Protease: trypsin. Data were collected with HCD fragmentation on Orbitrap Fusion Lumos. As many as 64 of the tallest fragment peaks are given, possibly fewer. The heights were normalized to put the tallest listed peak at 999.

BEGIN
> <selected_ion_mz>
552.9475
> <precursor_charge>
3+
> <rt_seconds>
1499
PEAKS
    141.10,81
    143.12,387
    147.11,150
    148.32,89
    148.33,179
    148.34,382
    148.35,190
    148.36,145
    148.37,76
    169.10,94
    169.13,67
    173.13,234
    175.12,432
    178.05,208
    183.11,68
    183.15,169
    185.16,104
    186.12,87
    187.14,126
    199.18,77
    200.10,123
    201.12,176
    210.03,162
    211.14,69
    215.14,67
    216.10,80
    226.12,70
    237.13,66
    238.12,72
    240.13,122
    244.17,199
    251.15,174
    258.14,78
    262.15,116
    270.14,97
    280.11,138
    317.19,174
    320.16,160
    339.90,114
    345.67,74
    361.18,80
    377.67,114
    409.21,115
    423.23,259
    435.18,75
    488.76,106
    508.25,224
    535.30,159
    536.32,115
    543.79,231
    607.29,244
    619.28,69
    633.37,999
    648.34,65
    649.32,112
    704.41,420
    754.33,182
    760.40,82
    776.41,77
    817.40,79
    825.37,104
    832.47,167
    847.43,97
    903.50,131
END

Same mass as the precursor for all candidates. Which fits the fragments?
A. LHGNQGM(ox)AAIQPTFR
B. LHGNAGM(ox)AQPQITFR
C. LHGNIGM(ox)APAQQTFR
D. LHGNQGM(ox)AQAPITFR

D, sequence LHGNQGM(ox)AQAPITFR.

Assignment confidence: confident
Peak identities:
- 175.12: y1
- 423.23: y3
- 536.32: y4
- 633.37: y5
- 317.19: y5^2
- 704.41: y6
- 832.47: y7
- 903.50: y8
- 251.15: b2
- 607.29: b6
- 754.33: b7
- 377.67: b7^2
- 825.37: b8